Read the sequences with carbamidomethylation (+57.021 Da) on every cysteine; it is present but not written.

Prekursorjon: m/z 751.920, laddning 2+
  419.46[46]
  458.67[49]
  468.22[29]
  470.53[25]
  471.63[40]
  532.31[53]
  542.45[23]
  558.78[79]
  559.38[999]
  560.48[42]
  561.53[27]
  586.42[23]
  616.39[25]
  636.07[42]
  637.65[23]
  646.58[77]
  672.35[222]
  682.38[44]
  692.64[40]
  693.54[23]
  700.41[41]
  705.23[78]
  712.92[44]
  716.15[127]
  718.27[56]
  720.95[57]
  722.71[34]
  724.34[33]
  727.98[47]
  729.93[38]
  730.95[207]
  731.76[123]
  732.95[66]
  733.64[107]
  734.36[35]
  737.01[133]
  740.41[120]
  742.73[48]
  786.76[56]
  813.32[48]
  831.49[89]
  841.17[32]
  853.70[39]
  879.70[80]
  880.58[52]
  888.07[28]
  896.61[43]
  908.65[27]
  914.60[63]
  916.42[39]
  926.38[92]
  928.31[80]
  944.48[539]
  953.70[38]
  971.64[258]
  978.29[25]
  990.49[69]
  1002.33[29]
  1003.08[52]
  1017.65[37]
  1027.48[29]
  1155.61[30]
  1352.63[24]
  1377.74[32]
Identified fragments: 559.38 = y5, 672.35 = y6 +I, 914.60 = y8 +EL, 971.64 = y9 +G, 532.31 = b5, 831.49 = b8 +GEL, 944.48 = b9 +I, 896.61 = y8-H2O, 700.41 = b7-H2O, 560.48 = y5 M+1
Possible identities: {"LSM(ox)ALGELIPLSSR": "99%"}
Molecular formula: C65H115N17O21S
Calculated monoisotopic mass: 1501.8174 Da
Backbone bonds with an ion: 4 of 13
Protein match: Uncharacterized protein (Tb04.5D20.460, Q57UT7)
Taxon: Trypanosoma brucei

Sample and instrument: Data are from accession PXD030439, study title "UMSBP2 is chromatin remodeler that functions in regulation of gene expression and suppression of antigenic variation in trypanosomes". Derived from Trypanosoma brucei. Sample conditions: material: cell lysate; treatment: affinity pull-down with TbUMSBP2 bait; extract: high-salt eluate, SDS-PAGE gel band, tryptic digest. The digest was prepared with trypsin. The measurements used LTQ Orbitrap as the mass spectrometer and CID for fragmentation. Fragment m/z values are accurate only to about 0.5.